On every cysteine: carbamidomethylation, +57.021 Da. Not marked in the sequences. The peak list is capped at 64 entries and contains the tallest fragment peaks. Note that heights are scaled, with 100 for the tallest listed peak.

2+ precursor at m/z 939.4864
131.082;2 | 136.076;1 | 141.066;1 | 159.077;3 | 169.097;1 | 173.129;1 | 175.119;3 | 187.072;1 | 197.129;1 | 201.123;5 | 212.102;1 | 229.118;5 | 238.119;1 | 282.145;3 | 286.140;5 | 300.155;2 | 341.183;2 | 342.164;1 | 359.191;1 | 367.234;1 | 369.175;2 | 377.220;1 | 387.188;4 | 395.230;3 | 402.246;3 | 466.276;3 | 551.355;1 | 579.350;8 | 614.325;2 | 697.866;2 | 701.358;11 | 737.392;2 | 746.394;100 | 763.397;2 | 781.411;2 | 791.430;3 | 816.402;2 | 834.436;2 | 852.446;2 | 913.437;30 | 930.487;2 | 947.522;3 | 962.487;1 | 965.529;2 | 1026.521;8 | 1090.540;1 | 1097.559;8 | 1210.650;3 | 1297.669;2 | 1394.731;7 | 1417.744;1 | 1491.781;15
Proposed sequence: DLGTPPSLALPDSPDQVR (near certain)
PTMs: none
Chemical formula: C81H132N22O29
Precursor error: +2.8 ppm
Intensity explained: 90%
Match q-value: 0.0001
Observed mass: 1876.958 Da
Residues the ladder does not order: D1-L2, P11-D12, P14-D15, Q16-V17
Annotation:
- 175.119: y1+
- 402.246: y3+
- 614.325: y5+
- 701.358: y6+
- 913.437: y8+
- 1026.521: y9+
- 1097.559: y10+
- 1210.650: y11+
- 1297.669: y12+
- 1394.731: y13+
- 697.866: y13++
- 1491.781: y14+
- 746.394: y14++
- 229.118: b2+
- 286.140: b3+
- 387.188: b4+
- 781.411: b8+
- 852.446: b9+
- 965.529: b10+
- 737.392: y14-H2O++
- 369.175: b4-H2O+
- 763.397: b8-H2O+
- 834.436: b9-H2O+
- 947.522: b10-H2O+
- 201.123: a2+
- 359.191: a4+
- 930.487: prec-H2O++
- 131.082: int(GT-CO)
- 141.066: int(GT-H2O)
- 159.077: int(GT)
- 282.145: int(PPS)
- 395.230: int(PPSL)
- 579.350: int(PPSLAL)

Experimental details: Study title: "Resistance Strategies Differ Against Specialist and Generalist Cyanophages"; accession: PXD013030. Digestion of the proteins employed trypsin. Instrument = Q Exactive; fragmentation = HCD.